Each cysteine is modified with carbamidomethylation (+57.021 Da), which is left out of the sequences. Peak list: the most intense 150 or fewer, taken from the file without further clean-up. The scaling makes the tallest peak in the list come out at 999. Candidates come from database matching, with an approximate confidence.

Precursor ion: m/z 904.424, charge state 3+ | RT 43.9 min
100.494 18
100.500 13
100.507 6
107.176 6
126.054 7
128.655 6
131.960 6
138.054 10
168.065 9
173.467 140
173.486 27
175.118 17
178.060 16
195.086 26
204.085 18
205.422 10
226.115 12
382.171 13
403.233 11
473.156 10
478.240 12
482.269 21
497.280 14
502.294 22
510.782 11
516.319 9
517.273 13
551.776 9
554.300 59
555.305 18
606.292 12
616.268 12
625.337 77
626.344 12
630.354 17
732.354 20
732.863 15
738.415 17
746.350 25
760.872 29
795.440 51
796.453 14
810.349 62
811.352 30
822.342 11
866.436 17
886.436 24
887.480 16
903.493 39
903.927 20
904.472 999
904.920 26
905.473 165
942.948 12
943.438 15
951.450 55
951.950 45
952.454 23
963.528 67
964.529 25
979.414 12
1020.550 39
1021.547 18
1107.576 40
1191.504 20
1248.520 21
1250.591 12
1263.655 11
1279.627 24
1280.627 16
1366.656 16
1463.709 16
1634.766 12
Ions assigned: 175.118 y1, 497.280 y5, 554.300 y6, 625.337 y7, 738.415 y8, 795.440 y9, 963.528 y11, 482.269 y11^2+, 1020.550 y12, 510.782 y12^2+, 1107.576 y13, 1279.627 y15, 1366.656 y16, 1463.709 y17, 732.354 y17^2+, 760.872 y18^2+, 1634.766 y19, 951.450 y22^2+, 195.086 b2, 478.240 b5, 606.292 b6, 810.349 b8, 1191.504 b12, 1248.520 b13, 942.948 y22-NH3^2+, 746.350 b8-CH4SO, 226.115 internal-GPA, 382.171 internal-P(ox)GPN, 616.268 internal-P(ox)GLQGM(ox), 555.305 y6 M+1, 626.344 y7 M+1, 811.352 b8 M+1, 951.950 y22^2+ M+1, 952.454 y22^2+ M+2, 964.529 y11 M+1, 1021.547 y12 M+1, 1280.627 y15 M+1
Hits: {"GHP(ox)GLQGM(ox)P(ox)GPNGPSGDSGPAGIAGPAGPR": 0.65}

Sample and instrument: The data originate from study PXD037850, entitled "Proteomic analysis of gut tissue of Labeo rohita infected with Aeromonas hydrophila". This sample is of Labeo rohita origin. The peptides result from digestion with trypsin. Fragmentation: HCD; instrument: Orbitrap Fusion.